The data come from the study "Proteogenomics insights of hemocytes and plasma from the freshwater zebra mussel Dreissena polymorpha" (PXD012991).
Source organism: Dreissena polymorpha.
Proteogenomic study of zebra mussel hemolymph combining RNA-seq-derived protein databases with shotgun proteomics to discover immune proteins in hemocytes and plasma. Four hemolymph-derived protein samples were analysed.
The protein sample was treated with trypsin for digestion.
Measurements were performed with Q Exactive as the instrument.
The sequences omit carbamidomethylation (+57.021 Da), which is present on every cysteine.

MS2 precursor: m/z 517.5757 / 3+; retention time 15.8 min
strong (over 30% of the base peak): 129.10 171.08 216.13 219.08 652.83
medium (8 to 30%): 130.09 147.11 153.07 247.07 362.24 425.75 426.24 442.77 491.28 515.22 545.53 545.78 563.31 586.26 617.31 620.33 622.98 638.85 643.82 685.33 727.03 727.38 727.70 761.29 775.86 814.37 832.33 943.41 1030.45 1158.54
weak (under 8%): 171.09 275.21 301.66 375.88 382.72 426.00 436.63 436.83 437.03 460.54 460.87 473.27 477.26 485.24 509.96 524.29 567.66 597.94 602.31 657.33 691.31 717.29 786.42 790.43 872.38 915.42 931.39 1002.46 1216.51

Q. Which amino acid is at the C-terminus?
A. Lysine [K].

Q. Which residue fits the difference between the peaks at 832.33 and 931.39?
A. They sit 99.06 apart, and that matches valine (V) (residue mass 99.07).

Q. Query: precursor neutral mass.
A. Multiplying (m/z − 1.00728) by 3 gives a neutral mass of 1549.705 Da.

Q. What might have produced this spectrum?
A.
  DMAGRDDAVEESKK (99%)

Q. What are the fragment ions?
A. y1-H2O 129.10, y1-NH3 130.09, y1 147.11, a2 219.08, b2 247.07, y2 275.21, y5-H2O²⁺ 301.66, y3 362.24, y4-H2O 473.27, y4 491.28, y5-H2O 602.31, y11²⁺ 617.31, y5 620.33, y12-H2O²⁺ 643.82, y12²⁺ 652.83, b7 761.29, p²⁺ 775.86, y7 790.43, b8 832.33, b9 931.39

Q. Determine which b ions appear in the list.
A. b2, b7, b8 and b9.

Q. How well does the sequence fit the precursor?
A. Calculated m/z 517.5754 implies an error of +0.7 ppm.

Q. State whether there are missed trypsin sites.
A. Count: 2. Location: after R5 and K13.

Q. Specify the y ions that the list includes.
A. y1, y2, y3, y4, y5, y7, y11 and y12.